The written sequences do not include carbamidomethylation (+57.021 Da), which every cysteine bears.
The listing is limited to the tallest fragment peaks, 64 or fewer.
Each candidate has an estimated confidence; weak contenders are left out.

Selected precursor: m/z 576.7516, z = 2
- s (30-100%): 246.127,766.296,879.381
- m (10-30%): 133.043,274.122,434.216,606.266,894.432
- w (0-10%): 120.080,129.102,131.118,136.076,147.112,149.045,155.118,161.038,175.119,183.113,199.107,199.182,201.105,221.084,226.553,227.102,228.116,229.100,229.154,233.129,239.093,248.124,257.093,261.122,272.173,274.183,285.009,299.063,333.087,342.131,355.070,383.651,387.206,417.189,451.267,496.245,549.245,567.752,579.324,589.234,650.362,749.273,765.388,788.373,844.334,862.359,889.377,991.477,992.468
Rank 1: CILCGDCVR
Confidence in the match: very high
Alternative assignments: n/a
Precursor error: +0.1 ppm; Share of listed intensity explained: 69%; Backbone bonds with an ion: 7 of 8; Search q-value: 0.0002; Organism: Fervidobacterium changbaicum; Observed mass: 1151.489 Da; Order taken from the database: C7-V8
Marked peaks: 133.043 -> a(1); 175.119 -> y(1); 246.127 -> a(2); 274.122 -> b(2); 333.087 -> CGD internal; 383.651 -> y(6)^2; 387.206 -> b(3); 417.189 -> y(3)-NH3; 434.216 -> y(3); 549.245 -> y(4); 589.234 -> y(5)-NH3; 606.266 -> y(5); 749.273 -> y(6)-NH3; 766.296 -> y(6); 862.359 -> y(7)-NH3; 879.381 -> y(7); 992.468 -> y(8)

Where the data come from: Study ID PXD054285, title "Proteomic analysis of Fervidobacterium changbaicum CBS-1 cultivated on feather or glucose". Species sampled: Fervidobacterium changbaicum. Conditions of this sample: strain: CBS-1; genome: CP026721. The proteins had been digested by trypsin. The instrument in this experiment was Orbitrap Exploris 480.